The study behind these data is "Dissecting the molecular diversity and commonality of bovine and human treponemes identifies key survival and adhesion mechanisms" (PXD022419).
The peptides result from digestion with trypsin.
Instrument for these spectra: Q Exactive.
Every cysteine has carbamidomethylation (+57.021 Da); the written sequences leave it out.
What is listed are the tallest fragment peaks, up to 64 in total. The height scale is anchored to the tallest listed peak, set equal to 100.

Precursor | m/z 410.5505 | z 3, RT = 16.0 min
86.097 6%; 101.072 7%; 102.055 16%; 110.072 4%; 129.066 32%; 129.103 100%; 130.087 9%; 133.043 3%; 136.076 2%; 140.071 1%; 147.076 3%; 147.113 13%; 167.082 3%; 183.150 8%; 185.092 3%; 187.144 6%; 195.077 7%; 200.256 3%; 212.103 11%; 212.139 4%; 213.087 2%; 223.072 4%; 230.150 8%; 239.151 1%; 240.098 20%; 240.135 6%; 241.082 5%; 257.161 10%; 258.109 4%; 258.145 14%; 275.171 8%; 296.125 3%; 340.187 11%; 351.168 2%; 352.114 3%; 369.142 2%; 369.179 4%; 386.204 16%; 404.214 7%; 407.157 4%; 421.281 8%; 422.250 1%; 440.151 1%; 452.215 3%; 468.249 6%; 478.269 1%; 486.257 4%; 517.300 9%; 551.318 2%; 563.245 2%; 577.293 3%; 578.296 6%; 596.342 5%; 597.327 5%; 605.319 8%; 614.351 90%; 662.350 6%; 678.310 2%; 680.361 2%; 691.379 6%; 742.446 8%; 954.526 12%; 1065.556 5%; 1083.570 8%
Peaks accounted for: {"y1": 147.113, "y2": 275.171, "y3": 404.214, "y4": 517.300, "y5": 614.351, "y6": 742.446, "y7(2+)": 422.250, "b2": 258.109, "y1-18": 129.103, "y1-17": 130.087, "y2-18": 257.161, "y2-17": 258.145, "y3-18": 386.204, "y5-18": 596.342, "y5-17": 597.327, "y8-18": 954.526, "y9-17": 1083.570, "b2-18": 240.098, "b2-17": 241.082, "b3-18": 369.142, "a1": 102.055, "int(TK-18)": 212.139, "int(TK)": 230.150, "int(PLE)": 340.187, "int(PLEQ)": 468.249, "immonium L/I": 86.097, "immonium Q": 101.072}
Interpretation: EQETKPLEQK [confident, 99%]
Chemical formula: C52H88N14O20
Calculated monoisotopic mass: 1228.6299 Da
Precursor error: -0.2 ppm
Share of listed intensity explained: 70%
Measured neutral mass: 1228.630 Da
Residues the ladder does not order: E1-Q2